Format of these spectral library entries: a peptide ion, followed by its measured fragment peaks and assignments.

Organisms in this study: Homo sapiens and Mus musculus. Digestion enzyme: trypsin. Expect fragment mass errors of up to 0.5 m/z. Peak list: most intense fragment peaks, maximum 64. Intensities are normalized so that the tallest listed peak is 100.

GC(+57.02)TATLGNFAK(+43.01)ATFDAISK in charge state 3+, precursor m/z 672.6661
218.07;1 = b_2+
228.11;2
234.21;4 = y_2+
318.97;1
347.22;1
372.23;2
382.21;1
390.25;4 = b_4+
391.26;3
418.15;3
433.55;1
454.68;2
473.30;3 = b_5-H2O+
484.34;4
485.37;3
488.33;3 = b_10-H2O++
491.08;4
497.30;3 = b_10++
512.33;8 = y_9++
533.28;11 = y_5+
547.92;11 = y_10++
574.04;13 = b_11-H2O++
582.94;33 = b_11++
586.27;10 = b_6-H2O+
588.56;12
604.35;15 = b_6+
618.48;22 = b_12++
652.58;27
655.46;23
660.04;25 = b_13-H2O++
660.88;100
661.54;40 = b_7+
680.44;21 = y_6+
697.85;14
707.10;32 = y_13++
733.57;9 = b_14-H2O++
754.56;7 = y_14-H2O++
763.59;14 = y_14++
765.64;8
781.48;24 = y_7+
782.49;10 = y_7+ iso1
805.22;8 = y_15-H2O++
814.21;18 = y_15++
840.82;8
849.69;9 = y_16++
852.51;20 = y_8+
853.47;9 = y_8+ iso1
871.35;11
872.12;15
891.31;19
892.16;20 = b_17++
900.18;19 = y_17++
935.58;6 = b_18++
993.49;4 = b_10+
994.51;2 = b_10+ iso1
995.53;3
1005.62;2
1021.80;2
1023.67;2 = y_9+
1024.71;2
1147.63;1
1179.54;1
ID confidence: very likely, 90%

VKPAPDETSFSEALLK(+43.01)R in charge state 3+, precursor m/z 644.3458
228.16;8 = b_2+
240.10;5
282.25;6
297.11;7 = a_3+
299.23;20
329.23;12 = y_2-NH3+
346.20;21 = y_2+
367.24;7
385.22;5
392.21;16
420.22;9 = b_8++
428.17;17
442.39;8
459.30;40 = y_3+
460.31;9 = y_3+ iso1
477.31;13
500.97;10
529.15;41
529.98;19
539.36;21
544.20;11
555.35;13 = y_4-NH3+
572.31;45 = y_4+
617.18;31
622.97;29
624.07;38
626.35;61
630.31;49
634.58;32
635.59;34
680.52;40 = b_13++
681.39;11
737.14;40 = b_14++ or b_7+
738.01;15
739.30;11
749.47;12
772.54;11 = y_6+
773.40;28
784.53;12 = b_15-H2O++
793.68;29 = b_15++
843.70;33
844.55;21
852.62;100 = y_15++
853.49;23
859.51;15 = y_7+
860.47;65
861.41;28
879.13;29 = b_16++
925.52;5 = b_9+
948.42;37
957.36;5
989.50;68
990.45;33
1004.35;6
1010.38;5
1072.42;8 = b_10+
1086.52;11
1102.53;34
1103.56;18
1114.42;29
1115.42;14
1132.49;6
1141.59;7 = b_11-H2O+
1344.71;6
ID confidence: very likely, 90%

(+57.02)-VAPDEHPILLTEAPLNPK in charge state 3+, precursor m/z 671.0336
200.12;2 = a_2+
228.12;4 = b_2+
515.49;1
568.42;4 = y_5+
569.39;2
572.09;2 = b_10++
589.50;2
595.66;5
622.65;2 = b_11++
639.48;3 = y_6+
640.55;3
650.26;2
662.19;1
678.11;1
687.11;2
722.69;4
723.58;1
768.51;2 = y_7+
769.52;1 = y_7+ iso1
869.51;2 = y_8+
870.56;1 = y_8+ iso1
883.74;7 = y_16-H2O++
884.73;4
885.63;1
892.79;100 = y_16++
893.60;33
928.25;2
ID confidence: very likely, 85%